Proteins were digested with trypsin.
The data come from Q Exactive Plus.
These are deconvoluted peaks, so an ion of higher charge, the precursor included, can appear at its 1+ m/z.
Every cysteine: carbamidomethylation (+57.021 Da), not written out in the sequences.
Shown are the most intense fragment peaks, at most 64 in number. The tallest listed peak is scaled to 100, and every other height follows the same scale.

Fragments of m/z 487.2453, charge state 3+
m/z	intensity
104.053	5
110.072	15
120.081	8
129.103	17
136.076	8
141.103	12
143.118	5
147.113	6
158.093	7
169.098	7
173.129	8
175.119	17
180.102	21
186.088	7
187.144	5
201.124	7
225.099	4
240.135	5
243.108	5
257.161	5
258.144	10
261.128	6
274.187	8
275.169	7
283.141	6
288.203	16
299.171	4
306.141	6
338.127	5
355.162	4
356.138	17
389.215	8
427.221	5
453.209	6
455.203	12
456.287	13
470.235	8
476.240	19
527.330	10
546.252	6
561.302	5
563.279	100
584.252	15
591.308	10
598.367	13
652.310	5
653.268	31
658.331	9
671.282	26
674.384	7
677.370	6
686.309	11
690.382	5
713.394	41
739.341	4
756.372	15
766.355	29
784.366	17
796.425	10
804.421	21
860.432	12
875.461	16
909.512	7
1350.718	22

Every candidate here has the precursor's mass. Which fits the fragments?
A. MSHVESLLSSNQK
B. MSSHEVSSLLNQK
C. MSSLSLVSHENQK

Answer: A

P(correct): 99%
Ions assigned: 104.05 is imm. M, 110.07 is imm. H, 129.10 is y1-H2O+, 147.11 is y1+, 173.13 is internal-SL-CO, 201.12 is internal-SL, 225.10 is internal-SH, 243.11 is internal-NQ, 257.16 is y2-H2O+, 258.14 is y2-NH3+, 275.17 is y2+, 338.13 is b3-H2O+, 356.14 is b3+, 389.22 is y3+, 453.21 is internal-SHVE, 455.20 is b4+, 476.24 is y4+, 546.25 is y5-NH3+, 563.28 is y5+, 584.25 is b5+, 653.27 is b6-H2O+, 671.28 is b6+, 756.37 is a7+, 766.36 is b7-H2O+, 784.37 is b7+